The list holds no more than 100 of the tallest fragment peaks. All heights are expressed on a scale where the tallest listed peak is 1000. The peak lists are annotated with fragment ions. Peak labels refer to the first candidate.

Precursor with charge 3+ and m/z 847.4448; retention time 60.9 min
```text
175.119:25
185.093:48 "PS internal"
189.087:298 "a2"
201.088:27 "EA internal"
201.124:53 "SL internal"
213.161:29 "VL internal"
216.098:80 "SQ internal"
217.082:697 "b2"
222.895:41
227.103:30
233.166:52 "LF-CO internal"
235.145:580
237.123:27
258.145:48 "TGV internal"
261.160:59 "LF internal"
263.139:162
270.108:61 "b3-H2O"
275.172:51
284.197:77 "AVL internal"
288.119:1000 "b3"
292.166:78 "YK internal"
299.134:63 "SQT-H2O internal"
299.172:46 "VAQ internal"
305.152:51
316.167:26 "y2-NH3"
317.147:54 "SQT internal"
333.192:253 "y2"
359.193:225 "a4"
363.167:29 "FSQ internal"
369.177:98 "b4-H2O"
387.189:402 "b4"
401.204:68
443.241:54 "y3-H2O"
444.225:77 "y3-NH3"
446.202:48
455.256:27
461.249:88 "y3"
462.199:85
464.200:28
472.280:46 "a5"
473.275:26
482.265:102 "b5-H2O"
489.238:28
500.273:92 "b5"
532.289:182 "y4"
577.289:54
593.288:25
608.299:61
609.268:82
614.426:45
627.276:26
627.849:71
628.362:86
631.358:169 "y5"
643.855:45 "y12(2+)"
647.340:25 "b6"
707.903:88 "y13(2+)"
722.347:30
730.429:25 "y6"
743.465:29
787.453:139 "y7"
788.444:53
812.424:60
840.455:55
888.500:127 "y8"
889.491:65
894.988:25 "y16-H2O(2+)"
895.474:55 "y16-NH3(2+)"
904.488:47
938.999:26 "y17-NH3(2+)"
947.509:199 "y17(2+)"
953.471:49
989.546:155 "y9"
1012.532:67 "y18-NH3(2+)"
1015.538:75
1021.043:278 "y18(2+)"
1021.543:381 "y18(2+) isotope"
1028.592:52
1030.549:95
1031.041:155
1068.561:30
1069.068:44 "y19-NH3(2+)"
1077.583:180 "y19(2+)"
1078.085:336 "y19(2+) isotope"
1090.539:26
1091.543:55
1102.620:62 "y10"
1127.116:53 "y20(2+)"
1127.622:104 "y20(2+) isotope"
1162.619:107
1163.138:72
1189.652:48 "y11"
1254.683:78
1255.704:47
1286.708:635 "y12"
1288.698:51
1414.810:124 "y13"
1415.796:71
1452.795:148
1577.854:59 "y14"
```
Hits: {"SEAVLFSQTYKPSLTTGVVAQWK": 0.99}
Modified residues: none
Molecular formula: C117H182N28O35
Theoretical neutral mass: 2539.3322 Da
Mass error: -7.7 ppm
Share of listed intensity explained: 71%
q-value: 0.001
Protein: Coatomer subunit beta' (BJF96_g3590, A0A2J8CRP9)
Protein positions: 752-774
Order not shown by the fragments: S1-E2, S7-T9, W22-K23

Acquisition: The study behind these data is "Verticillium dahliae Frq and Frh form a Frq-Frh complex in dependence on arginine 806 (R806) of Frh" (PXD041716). This sample is of Verticillium dahliae JR2 origin. The study tests whether the clock proteins Frq and Frh of the plant pathogenic fungus Verticillium dahliae form a complex, and whether this depends on arginine 806 of Frh. GFP pull-downs from strains expressing Frh-GFP or Frh(R806H)-GFP were compared with a wild-type control carrying free GFP, in three biological replicates. Conditions of this sample: strain: JR2; material: mycelium; medium: simulated xylem medium (liquid); time: 2 days. The peptides result from digestion with trypsin. Instrument and fragmentation method: Q Exactive HF, HCD.